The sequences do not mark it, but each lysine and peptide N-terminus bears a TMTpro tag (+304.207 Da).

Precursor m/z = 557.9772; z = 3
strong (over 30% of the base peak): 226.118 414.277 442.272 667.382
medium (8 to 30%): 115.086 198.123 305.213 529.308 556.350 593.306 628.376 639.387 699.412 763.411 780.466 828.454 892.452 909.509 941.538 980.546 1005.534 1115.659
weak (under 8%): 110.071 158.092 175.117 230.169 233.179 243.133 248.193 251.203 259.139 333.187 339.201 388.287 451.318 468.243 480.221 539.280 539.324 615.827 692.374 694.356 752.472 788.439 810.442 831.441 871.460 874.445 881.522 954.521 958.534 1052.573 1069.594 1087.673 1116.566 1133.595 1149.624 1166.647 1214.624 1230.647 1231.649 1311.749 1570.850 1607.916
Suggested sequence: HPQLEAVLM(ox)GTR (confidence 99%)
Mods: oxidation on M9
Molecular formula: C66[13C]7H123N19[15N]2O21S
Calculated monoisotopic mass: 1670.9099 Da
Bonds covered: 10 of 11
What each peak is: 175.12: y1 | 333.19: y3 | 480.22: y4 | 593.31: y5 | 692.37: y6 | 763.41: y7 | 892.45: y8 | 1005.53: y9 | 1133.60: y10 | 1230.65: y11 | 615.83: y11^2 | 442.27: b1 | 539.32: b2 | 667.38: b3 | 780.47: b4 | 909.51: b5 | 980.55: b6 | 158.09: y1-NH3 | 259.14: y2-NH3 | 529.31: y5-CH4SO | 628.38: y6-CH4SO | 699.41: y7-CH4SO | 828.45: y8-CH4SO | 874.45: y8-H2O | 941.54: y9-CH4SO | 1069.59: y10-CH4SO | 1116.57: y10-NH3 | 1166.65: y11-CH4SO | 414.28: a1 | 639.39: a3 | 752.47: a4 | 198.12: int. PQ-CO | 226.12: int. PQ | 243.13: int. LE | 339.20: int. PQL | 468.24: int. PQLE | 539.28: int. PQLEA | 110.07: immonium H | 305.21: intact tag

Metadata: The material is from Mus musculus. Experimental condition: strain: C57BL/6J; genotype: wild type; mixed in run: ages 6, 15, 24 and 30 months. Cleaved with trypsin. The data come from Orbitrap Fusion Lumos.